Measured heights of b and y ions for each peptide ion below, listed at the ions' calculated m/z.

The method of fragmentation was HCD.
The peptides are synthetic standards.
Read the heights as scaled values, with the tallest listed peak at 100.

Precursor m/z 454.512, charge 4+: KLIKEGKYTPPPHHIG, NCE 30
    189.123 9 = y(2)
    242.186 7 = b(2)
    280.651 4 = y(5) 2+
    326.182 57 = y(3)
    329.177 11 = y(6) 2+
    354.550 4 = b(9) 3+
    355.270 10 = b(3)
    377.703 37 = y(7) 2+
    386.901 34 = b(10) 3+
    399.266 3 = b(7) 2+
    401.880 6 = y(11) 3+
    419.252 9 = b(11) 3+
    428.227 2 = y(8) 2+
    463.241 27 = y(4)
    480.797 8 = b(8) 2+
    483.365 4 = b(4)
    487.593 3 = y(13) 3+
    525.288 8 = y(14) 3+
    531.321 44 = b(9) 2+
    542.975 5 = b(14) 3+
    560.294 100 = y(5)
    562.982 7 = y(15) 3+
    579.848 19 = b(10) 2+
    602.317 4 = y(11) 2+
    612.408 2 = b(5)
    628.374 2 = b(11) 2+
    657.347 54 = y(6)
    666.838 4 = y(12) 2+
    669.429 4 = b(6)
    730.886 7 = y(13) 2+
    745.430 19 = b(13) 2+
    754.399 20 = y(7)
    787.428 2 = y(14) 2+
    797.524 2 = b(7)

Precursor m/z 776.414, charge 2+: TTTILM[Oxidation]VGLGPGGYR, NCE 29
    175.119 2 = y(1)
    203.103 4 = b(2)
    304.150 6 = b(3)
    338.182 2 = y(2)
    360.195 2 = y(7) 2+
    395.204 2 = y(3)
    417.234 8 = b(4)
    511.758 1 = y(10) 2+
    530.318 4 = b(5)
    549.278 16 = y(5)
    568.300 4 = y(11) 2+
    606.299 35 = y(6)
    675.366 3 = y(13) 2+
    677.354 3 = b(6)
    719.383 11 = y(7)
    776.405 100 = y(8)
    833.444 2 = b(8)
    875.473 30 = y(9)
    946.528 1 = b(9)
    1022.509 31 = y(10)
    1135.593 27 = y(11)
    1248.677 5 = y(12)
    1349.725 3 = y(13)

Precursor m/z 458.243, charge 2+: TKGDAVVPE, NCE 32
    148.060 1 = y(1)
    230.150 3 = b(2)
    245.113 100 = y(2)
    344.182 2 = y(3)
    402.198 3 = b(4)
    473.235 4 = b(5)
    572.304 15 = b(6)
    671.372 11 = b(7)

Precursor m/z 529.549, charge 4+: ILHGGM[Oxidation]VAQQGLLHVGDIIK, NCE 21
    313.160 9 = b(6) 2+
    362.694 36 = b(7) 2+
    398.213 48 = b(8) 2+
    440.926 9 = y(12) 3+
    462.242 15 = b(9) 2+
    464.605 9 = y(13) 3+
    526.271 9 = b(10) 2+
    532.827 33 = y(10) 2+
    596.856 39 = y(11) 2+
    625.313 12 = b(6)
    630.340 3 = y(18) 3+
    660.885 100 = y(12) 2+
    696.404 27 = y(13) 2+
    724.381 24 = b(7)
    745.938 6 = y(14) 2+
    795.418 9 = b(8)

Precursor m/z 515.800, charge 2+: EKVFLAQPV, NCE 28
    118.086 2 = y(1)
    215.139 100 = y(2)
    258.145 2 = b(2)
    343.198 2 = y(3)
    357.213 3 = b(3)
    504.282 2 = b(4)
    617.366 3 = b(5)
    688.403 4 = b(6)
    816.461 12 = b(7)

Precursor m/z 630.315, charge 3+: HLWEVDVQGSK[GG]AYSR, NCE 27
    175.119 5 = y(1)
    251.150 41 = b(2)
    262.151 10 = y(2)
    333.174 3 = b(5) 2+
    369.698 7 = y(5) 2+
    390.687 7 = b(6) 2+
    413.214 11 = y(6) 2+
    425.214 19 = y(3)
    437.230 8 = b(3)
    440.222 10 = b(7) 2+
    441.725 18 = y(7) 2+
    496.251 36 = y(4)
    504.251 1 = b(8) 2+
    505.754 9 = y(8) 2+
    532.762 5 = b(9) 2+
    555.289 13 = y(9) 2+
    566.272 21 = b(4)
    576.278 1 = b(10) 2+
    612.802 2 = y(10) 2+
    662.336 6 = y(11) 2+
    665.341 17 = b(5)
    697.347 1 = b(11) 2+
    726.857 4 = y(12) 2+
    738.389 16 = y(5)
    780.367 92 = b(6)
    814.397 1 = b(13) 2+
    819.897 22 = y(13) 2+
    825.421 20 = y(6)
    876.439 6 = y(14) 2+
    879.436 36 = b(7)
    882.443 100 = y(7)
    1007.495 11 = b(8)
    1010.501 32 = y(8)
    1064.516 4 = b(9)
    1109.570 6 = y(9)
    1151.548 4 = b(10)
    1224.597 6 = y(10)
    1323.665 3 = y(11)

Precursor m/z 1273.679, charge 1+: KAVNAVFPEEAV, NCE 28
    299.208 3 = b(3)
    413.251 1 = b(4)
    484.288 12 = b(5)
    544.261 14 = y(5)
    583.356 40 = b(6)
    691.330 20 = y(6)
    730.425 100 = b(7)
    827.477 4 = b(8)
    956.520 6 = b(9)
    1085.563 15 = b(10)
    1156.600 14 = b(11)

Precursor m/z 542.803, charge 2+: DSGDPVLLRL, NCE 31
    132.102 3 = y(1)
    203.066 18 = b(2)
    260.088 7 = b(3)
    288.203 7 = y(2)
    355.750 32 = y(6) 2+
    375.115 13 = b(4)
    401.287 10 = y(3)
    472.167 2 = b(5)
    514.371 23 = y(4)
    613.440 13 = y(5)
    684.320 2 = b(7)
    710.492 100 = y(6)
    825.519 5 = y(7)
    882.541 16 = y(8)

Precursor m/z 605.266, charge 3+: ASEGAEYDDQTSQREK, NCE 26
    159.076 14 = b(2)
    288.119 1 = b(3)
    345.140 3 = b(4)
    416.178 1 = b(5)
    438.730 1 = y(7) 2+
    496.244 4 = y(8) 2+
    553.757 10 = y(9) 2+
    635.289 28 = y(10) 2+
    647.347 1 = y(5)
    699.810 27 = y(11) 2+
    735.329 18 = y(12) 2+
    748.395 1 = y(6)
    763.840 100 = y(13) 2+
    828.361 60 = y(14) 2+
    871.877 19 = y(15) 2+
    876.453 3 = y(7)
    991.480 2 = y(8)

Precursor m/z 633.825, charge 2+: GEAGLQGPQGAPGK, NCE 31
    147.113 12 = y(1)
    187.071 25 = b(2)
    204.134 11 = y(2)
    258.108 12 = b(3)
    301.187 100 = y(3)
    315.130 15 = b(4)
    356.193 2 = y(8) 2+
    372.224 7 = y(4)
    420.222 4 = y(9) 2+
    428.214 10 = b(5)
    429.246 16 = y(5)
    540.793 3 = y(12) 2+
    556.273 3 = b(6)
    613.294 2 = b(7)
    654.357 23 = y(7)
    711.378 73 = y(8)
    839.437 25 = y(9)
    895.427 1 = b(10)
    952.521 8 = y(10)
    966.464 6 = b(11)
    1009.543 13 = y(11)
    1080.580 7 = y(12)

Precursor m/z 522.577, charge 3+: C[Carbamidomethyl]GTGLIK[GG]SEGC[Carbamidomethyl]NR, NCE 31
    175.119 8 = y(1)
    218.059 11 = b(2)
    289.162 4 = y(2)
    319.107 10 = b(3)
    361.648 2 = y(6) 2+
    376.129 7 = b(4)
    449.193 5 = y(3)
    466.237 21 = b(8) 2+
    482.717 27 = y(7) 2+
    489.213 25 = b(5)
    506.214 60 = y(4)
    539.259 14 = y(8) 2+
    595.801 3 = y(9) 2+
    602.297 13 = b(6)
    635.257 35 = y(5)
    674.836 4 = y(11) 2+
    703.346 4 = y(12) 2+
    722.289 100 = y(6)
    931.467 16 = b(8)
    964.427 17 = y(7)

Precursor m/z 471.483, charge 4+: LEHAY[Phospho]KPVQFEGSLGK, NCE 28
    147.113 34 = y(1)
    159.113 8 = y(3) 2+
    202.629 4 = y(4) 2+
    204.134 61 = y(2)
    226.119 3 = b(4) 2+
    243.134 9 = b(2)
    317.218 32 = y(3)
    369.195 2 = y(7) 2+
    380.193 16 = b(3)
    382.850 7 = b(9) 3+
    404.250 22 = y(4)
    451.230 3 = b(4)
    461.272 100 = y(5)
    573.771 20 = b(9) 2+
    590.314 25 = y(6)
    647.305 29 = b(10) 2+
    694.260 11 = b(5)
    737.383 13 = y(7)
    822.355 4 = b(6)
    865.441 3 = y(8)